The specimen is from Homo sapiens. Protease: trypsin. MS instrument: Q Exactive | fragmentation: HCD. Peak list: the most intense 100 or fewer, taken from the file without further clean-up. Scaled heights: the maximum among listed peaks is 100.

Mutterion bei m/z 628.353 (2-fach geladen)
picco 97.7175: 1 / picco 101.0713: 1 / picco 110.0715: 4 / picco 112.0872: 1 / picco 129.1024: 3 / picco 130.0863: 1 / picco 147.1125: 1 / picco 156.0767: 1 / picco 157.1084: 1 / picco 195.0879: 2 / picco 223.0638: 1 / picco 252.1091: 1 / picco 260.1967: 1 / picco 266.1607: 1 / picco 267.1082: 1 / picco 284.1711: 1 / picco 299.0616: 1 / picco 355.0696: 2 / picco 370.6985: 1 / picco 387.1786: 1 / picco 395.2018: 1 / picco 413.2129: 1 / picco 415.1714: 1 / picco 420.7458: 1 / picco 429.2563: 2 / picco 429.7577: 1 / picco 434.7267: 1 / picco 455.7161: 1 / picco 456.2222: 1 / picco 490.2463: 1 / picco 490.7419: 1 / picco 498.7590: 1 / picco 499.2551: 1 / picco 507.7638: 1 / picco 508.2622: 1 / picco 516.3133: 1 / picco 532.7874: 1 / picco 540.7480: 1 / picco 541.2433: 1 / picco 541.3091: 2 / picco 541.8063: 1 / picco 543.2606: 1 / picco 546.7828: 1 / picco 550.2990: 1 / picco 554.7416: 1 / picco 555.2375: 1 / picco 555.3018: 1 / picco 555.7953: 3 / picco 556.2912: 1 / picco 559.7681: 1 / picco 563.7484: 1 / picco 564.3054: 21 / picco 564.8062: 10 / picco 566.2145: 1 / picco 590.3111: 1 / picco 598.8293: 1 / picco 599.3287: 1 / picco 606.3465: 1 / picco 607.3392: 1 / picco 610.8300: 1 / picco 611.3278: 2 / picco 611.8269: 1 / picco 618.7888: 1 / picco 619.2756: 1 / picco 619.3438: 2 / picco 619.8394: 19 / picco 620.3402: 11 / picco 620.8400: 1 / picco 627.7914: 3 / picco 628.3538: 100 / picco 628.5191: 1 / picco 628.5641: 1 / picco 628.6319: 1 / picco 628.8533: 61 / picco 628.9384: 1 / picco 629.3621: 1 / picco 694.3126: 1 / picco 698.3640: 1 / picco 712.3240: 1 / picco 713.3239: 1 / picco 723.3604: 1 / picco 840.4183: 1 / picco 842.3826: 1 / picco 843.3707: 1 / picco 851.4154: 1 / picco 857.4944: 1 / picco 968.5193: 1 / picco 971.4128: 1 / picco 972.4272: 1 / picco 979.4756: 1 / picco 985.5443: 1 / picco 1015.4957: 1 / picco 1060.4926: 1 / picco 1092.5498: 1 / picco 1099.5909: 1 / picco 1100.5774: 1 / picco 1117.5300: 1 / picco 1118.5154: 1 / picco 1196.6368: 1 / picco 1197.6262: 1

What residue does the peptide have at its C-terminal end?
It is lysine (K).

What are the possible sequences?
- RNNAQRQQIK - 0.99

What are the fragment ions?
imm Q 101.0713, imm R-NH3 112.0872, y1-H2O 129.1024, y1-NH3 130.0863, y1 147.1125, y2 260.1967, b6++ 370.6985, b7++ 434.7267, b4 456.2222, b8-NH3++ 490.2463, b8++ 498.7590, y4 516.3133, b9-NH3++ 546.7828, y9++ 550.2990, b9++ 555.3018, precursor-H2O++ 619.3438, precursor-NH3++ 619.8394, precursor-NH3++ iso1 620.3402, precursor-NH3++ iso2 620.8400, precursor++ 628.3538, b6-NH3 723.3604, b7-NH3 851.4154, y8-NH3 968.5193, b8-NH3 979.4756, y8 985.5443, b9-NH3 1092.5498, y9 1099.5909